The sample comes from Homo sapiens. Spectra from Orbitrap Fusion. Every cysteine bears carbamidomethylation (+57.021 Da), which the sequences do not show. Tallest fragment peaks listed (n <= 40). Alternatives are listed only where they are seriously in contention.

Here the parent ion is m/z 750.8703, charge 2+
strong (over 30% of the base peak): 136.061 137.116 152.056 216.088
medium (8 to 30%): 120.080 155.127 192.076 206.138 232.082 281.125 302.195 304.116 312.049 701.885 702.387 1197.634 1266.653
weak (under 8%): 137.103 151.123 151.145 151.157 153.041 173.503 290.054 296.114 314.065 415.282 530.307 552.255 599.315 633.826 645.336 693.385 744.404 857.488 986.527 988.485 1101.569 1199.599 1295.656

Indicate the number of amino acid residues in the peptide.
Number of residues: 12.

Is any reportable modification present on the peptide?
Yes, it carries a heavy SILAC label on K1, phosphorylation on S2 and a heavy SILAC label on K12.

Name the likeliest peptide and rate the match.
K(+8)S(ph)PNELVDDLFK(+8) (0.99)

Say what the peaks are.
imm F 120.08; y_1-H2O+ 137.12; y_1+ 155.13; b_2-H3PO4+ 206.14; y_2+ 302.20; b_2+ 304.12; y_3+ 415.28; y_4+ 530.31; y_10++ 599.32; y_11-H3PO4++ 633.83; y_5+ 645.34; prec-H3PO4++ 701.89; prec-H3PO4++ iso1 702.39; y_6+ 744.40; y_7+ 857.49; y_8+ 986.53; b_9-H3PO4+ 988.49; b_10-H3PO4+ 1101.57; y_10+ 1197.63; y_11-H3PO4+ 1266.65